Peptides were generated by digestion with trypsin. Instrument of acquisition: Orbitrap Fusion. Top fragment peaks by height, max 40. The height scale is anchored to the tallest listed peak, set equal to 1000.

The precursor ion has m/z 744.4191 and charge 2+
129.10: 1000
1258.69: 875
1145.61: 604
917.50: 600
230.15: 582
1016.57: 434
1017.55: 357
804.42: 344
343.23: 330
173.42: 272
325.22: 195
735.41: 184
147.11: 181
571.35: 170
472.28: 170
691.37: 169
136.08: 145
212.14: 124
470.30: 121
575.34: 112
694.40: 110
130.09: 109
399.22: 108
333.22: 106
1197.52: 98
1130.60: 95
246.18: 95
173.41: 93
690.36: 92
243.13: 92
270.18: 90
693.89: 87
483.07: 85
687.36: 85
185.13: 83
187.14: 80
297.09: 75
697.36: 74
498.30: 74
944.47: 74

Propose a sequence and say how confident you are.
- TKLEVLNDELSVK (almost certain, 99%)

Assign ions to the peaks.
[(129.10, "y1-H2O"), (130.09, "y1-NH3"), (147.11, "y1"), (212.14, "b2-H2O"), (230.15, "b2"), (246.18, "y2"), (325.22, "b3-H2O"), (333.22, "y3"), (343.23, "b3"), (470.30, "KLEV internal"), (472.28, "b4"), (571.35, "b5"), (575.34, "y5"), (690.36, "y6"), (693.89, "y12 2+"), (694.40, "y12 2+ isotope"), (735.41, "p-H2O 2+"), (804.42, "y7"), (917.50, "y8"), (1016.57, "y9"), (1145.61, "y10"), (1258.69, "y11")]

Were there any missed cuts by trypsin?
n = 1; after K2.

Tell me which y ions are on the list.
y1, y2, y3, y5, y6, y7, y8, y9, y10, y11 and y12.

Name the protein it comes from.
GTP pyrophosphokinase (ABID13_003040, A0ABV2FZD3, Enterocloster citroniae), residues 53 to 65; it is shared, with other genes numbering 3.

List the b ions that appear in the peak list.
b2, b3, b4 and b5.